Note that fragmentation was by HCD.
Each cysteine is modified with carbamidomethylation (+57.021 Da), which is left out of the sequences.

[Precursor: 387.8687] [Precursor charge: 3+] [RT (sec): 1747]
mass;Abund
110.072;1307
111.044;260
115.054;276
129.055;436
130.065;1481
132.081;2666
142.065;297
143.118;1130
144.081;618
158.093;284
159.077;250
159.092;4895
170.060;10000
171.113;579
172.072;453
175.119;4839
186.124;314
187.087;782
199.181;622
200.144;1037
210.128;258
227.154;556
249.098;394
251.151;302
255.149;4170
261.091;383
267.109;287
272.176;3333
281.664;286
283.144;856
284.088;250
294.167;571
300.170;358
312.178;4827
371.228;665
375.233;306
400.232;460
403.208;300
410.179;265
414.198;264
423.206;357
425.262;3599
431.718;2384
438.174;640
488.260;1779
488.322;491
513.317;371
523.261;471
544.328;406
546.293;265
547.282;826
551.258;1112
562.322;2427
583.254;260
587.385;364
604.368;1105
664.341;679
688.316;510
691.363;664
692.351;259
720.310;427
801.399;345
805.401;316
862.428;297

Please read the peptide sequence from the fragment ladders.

Since the precursor at m/z 387.8687 has charge 3+, its neutral mass is 1160.584 Da.

For the y series, read from the C-terminus and start from water plus a proton (19.018):
y1 175.119: +156.101 = R
y2 312.178: +137.059 = H
y3 425.262: +113.084 = L/I
y4 562.322: +137.060 = H
y5 691.363: +129.041 = E
y6 805.401: +114.038 = N
y7 862.428: +57.027 = G
Delta mass, final y ion to intact peptide (MH+): 299.16 = perhaps L/I + W (order unknown)

Partial sequence: (299.16 Da)GNEHLHR. L is written for L/I.

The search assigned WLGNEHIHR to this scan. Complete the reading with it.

The gap of 299.16 is WL, calculated 299.163.
Its calculated mass is 1160.584 Da, and the precursor gives 1160.584.

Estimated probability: 99%
Peak annotations: 159.092 (Imm-W); 175.119 (y1); 312.178 (y2); 425.262 (y3); 272.176 (a2); 562.322 (y4); 431.718 (y7 2+); 488.260 (y8 2+); 110.072 (Imm-H); 143.118 (internal-LG-CO); 691.363 (y5); 438.174 (internal-GNEH); 171.113 (internal-LG); 294.167 (y2-H2O); 172.072 (internal-GN); 720.310 (b6-NH3); 249.098 (internal-EH-H2O); 300.170 (b2); 423.206 (y7-NH3 2+); 805.401 (y6); 251.151 (internal-HI); 403.208 (y6 2+); 862.428 (y7); 267.109 (internal-EH); 281.664 (y4 2+); 158.093 (y1-NH3); 414.198 (internal-LGNE); 583.254 (b5-NH3)